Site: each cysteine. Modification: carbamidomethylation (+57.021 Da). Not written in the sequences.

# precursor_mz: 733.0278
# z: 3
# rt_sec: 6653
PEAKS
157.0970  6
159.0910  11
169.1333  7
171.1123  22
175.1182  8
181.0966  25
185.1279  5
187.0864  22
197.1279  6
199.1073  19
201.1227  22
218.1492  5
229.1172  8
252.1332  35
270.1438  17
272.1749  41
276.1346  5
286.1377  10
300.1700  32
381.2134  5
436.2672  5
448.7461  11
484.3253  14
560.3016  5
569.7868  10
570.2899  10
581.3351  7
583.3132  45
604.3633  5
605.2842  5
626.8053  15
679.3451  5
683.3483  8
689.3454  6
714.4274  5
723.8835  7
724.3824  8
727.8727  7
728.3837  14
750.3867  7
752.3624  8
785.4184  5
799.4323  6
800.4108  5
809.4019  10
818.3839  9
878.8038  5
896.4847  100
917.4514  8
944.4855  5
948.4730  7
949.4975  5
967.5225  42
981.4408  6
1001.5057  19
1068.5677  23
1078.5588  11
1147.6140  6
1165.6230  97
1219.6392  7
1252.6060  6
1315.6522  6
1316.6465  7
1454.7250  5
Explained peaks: 604.3633 [y5+], 1454.7250 [y13+], 727.8727 [y13++], 809.4019 [y14++ +Y], 157.0970 [b2+ +VG], 286.1377 [b3+ +E], 800.4108 [y14-H2O++]
Candidate sequences:
  VGEFFYGYDDTSLVKELSK 90%
Monoisotopic mass: 2196.0627 Da | Error: -0.5 ppm | Share of listed intensity explained: 5% | Bonds covered: 5 of 18 | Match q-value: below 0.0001 | Taxon: Bacillus atrophaeus | Measured neutral mass: 2196.062 Da | Order taken from the database: V1-G2, G7-V14, K15-K19

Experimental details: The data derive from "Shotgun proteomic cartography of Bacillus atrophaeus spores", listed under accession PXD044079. Derived from Bacillus atrophaeus ATCC 9372. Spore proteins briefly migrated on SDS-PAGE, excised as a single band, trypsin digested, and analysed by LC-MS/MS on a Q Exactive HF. The sample: strain: ATCC 9372; material: spores; extract: SDS-PAGE single band, trypsin digest. Protein digestion was performed with trypsin. The measurements were made on Q Exactive HF.